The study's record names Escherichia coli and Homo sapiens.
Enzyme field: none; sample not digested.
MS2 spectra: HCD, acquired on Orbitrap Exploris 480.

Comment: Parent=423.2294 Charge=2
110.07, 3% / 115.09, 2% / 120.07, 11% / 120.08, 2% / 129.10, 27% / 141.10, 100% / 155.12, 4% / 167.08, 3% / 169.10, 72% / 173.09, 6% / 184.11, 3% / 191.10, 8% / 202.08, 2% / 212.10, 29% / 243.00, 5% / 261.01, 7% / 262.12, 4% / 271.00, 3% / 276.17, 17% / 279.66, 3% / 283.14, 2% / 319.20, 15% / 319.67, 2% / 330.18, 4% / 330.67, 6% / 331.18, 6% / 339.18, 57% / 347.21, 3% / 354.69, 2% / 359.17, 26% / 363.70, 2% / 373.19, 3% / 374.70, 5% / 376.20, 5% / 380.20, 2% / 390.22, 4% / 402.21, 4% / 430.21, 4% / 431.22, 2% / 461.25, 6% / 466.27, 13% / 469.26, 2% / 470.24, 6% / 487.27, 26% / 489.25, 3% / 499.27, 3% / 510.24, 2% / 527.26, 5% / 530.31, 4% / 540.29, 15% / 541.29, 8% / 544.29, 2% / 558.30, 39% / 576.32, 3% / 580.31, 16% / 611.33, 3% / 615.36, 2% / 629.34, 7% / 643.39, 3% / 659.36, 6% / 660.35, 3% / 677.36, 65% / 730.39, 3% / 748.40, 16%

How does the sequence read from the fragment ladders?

The precursor ion at m/z 423.2294 carries charge 2+, so its neutral mass is 844.444 Da.

y ions read from the C-terminal end; the starting point is water plus a proton (19.018):
y1 120.07: +101.05 = T
y2 191.10: +71.03 = A
y3 319.20: +128.10 = K
y4 466.27: +147.07 = F
y5 580.31: +114.04 = N
y6 677.36: +97.05 = P
y7 748.40: +71.04 = A
From the end of the y ladder to the whole peptide (MH+): 97.05 = P

Start at 1.007 (a proton) and follow the b series from the N-terminus:
b2 169.10: +168.09 = possibly A + P
b4 380.20: +211.10 = possibly N + P
b5 527.26: +147.06 = F
Spacing between the final b ion and MH+ minus water: 300.18 = a stretch of undetermined residues

The peptide in the match is PAPNFKAT, at 844.444 Da by calculation.

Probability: 0.99
Marked peaks:
120.07 y1
191.10 y2
319.20 y3
466.27 y4
580.31 y5
677.36 y6
339.18 y6++
748.40 y7
374.70 y7++
169.10 b2
380.20 b4
527.26 b5
363.70 b7++
173.09 y2-H2O
330.18 y6-H2O++
330.67 y6-NH3++
730.39 y7-H2O
510.24 b5-NH3
319.67 b6-NH3++
354.69 b7-H2O++
141.10 a2
499.27 a5
184.11 PN-CO internal
212.10 PN internal
262.12 NF internal
276.17 FK internal
283.14 APN internal
347.21 FKA internal
359.17 PNF internal
390.22 NFK internal
430.21 APNF internal
461.25 NFKA internal
487.27 PNFK internal
558.30 PNFKA internal
120.08 imm F